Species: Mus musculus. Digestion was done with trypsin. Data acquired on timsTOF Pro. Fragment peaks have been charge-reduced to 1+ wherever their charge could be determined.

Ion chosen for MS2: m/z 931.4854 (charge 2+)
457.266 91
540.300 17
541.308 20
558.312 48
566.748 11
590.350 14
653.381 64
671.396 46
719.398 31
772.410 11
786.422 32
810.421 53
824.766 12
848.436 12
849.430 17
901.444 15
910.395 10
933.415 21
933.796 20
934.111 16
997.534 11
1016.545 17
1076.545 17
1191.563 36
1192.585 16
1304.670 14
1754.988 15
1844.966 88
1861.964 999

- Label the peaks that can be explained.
  b3 457.266, b4-H2O 540.300, b4 558.312, y6 590.350, b5-H2O 653.381, b5 671.396, y7 719.398, b6 786.422, y14²⁺ 810.421, y8 848.436, b15-H2O²⁺ 849.430, b7 901.444, y10 1076.545, y11 1191.563, p 1861.964

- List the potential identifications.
  LEK(hib)TIDDLEETLASAK
Probability: 90%

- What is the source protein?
  Isoform 2 of Tropomyosin beta chain (Tpm2, P58774-2), residues 249 to 264.